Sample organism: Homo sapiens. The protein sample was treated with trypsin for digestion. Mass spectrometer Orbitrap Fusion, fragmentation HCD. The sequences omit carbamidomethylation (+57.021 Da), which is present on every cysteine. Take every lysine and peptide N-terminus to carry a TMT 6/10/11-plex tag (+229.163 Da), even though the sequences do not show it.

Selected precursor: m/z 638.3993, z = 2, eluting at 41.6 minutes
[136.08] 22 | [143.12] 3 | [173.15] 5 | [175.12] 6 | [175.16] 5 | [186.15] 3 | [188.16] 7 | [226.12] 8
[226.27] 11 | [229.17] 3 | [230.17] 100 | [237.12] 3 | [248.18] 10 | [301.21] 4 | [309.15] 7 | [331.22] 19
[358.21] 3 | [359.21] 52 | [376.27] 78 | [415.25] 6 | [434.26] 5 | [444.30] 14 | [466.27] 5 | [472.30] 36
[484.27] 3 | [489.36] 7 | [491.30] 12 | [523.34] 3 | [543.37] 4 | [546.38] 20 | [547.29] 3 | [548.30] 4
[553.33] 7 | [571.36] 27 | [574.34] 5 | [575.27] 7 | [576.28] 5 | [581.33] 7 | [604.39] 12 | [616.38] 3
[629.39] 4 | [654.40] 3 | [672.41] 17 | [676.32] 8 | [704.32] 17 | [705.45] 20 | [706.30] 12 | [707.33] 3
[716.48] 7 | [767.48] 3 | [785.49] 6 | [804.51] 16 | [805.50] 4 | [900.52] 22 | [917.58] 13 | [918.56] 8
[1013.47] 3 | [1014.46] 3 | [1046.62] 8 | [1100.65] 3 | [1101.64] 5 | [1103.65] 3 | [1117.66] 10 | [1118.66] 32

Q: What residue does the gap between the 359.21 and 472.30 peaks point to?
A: The spacing of 113.09 matches leucine or isoleucine (L/I), whose residue mass is 113.08.

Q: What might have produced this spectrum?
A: EIVTLDK
P(correct): 95%

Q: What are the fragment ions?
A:
230.17 cleaved tag
331.22 a1
359.21 b1
376.27 y1
444.30 a2
472.30 b2
491.30 y2
543.37 a3
571.36 b3
604.39 y3
629.39 precursor-H2O 2+
654.40 b4-H2O
672.41 b4
767.48 b5-H2O
785.49 b5
900.52 b6
917.58 y6

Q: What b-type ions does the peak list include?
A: b1, b2, b3, b4, b5 and b6.

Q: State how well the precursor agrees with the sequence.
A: m/z (calc) = 638.3999; error = -0.9 ppm.

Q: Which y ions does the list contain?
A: y1, y2, y3 and y6.

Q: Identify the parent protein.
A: Titin (TTN, Q8WZ42), residues 24243 to 24249 (other genes whose proteins hold it: 1).